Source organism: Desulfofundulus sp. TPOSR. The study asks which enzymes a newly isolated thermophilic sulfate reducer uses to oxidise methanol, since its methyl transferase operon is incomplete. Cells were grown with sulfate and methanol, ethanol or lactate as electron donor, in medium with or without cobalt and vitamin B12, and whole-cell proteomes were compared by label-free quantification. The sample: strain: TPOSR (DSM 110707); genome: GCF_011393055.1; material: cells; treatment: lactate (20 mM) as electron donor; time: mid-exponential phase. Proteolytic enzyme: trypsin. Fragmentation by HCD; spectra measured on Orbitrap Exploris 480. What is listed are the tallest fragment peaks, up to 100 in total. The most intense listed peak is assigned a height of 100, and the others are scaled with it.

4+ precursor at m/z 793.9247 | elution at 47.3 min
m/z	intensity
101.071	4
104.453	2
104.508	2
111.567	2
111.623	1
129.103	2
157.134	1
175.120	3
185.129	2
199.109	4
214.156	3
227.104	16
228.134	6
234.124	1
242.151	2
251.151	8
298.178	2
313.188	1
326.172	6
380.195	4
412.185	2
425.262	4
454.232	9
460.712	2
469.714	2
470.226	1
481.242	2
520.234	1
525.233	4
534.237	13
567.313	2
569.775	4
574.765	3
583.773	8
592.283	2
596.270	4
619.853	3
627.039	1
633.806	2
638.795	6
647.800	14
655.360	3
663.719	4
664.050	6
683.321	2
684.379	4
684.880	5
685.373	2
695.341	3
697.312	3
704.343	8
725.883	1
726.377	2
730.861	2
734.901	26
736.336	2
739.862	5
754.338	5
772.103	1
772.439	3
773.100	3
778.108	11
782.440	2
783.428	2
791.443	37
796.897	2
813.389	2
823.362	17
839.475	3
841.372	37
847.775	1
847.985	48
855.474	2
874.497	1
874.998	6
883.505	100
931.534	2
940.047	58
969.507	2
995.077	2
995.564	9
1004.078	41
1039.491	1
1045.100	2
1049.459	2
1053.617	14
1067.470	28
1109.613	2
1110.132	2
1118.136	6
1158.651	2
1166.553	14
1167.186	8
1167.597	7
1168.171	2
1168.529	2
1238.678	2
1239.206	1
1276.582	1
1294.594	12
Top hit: no confident match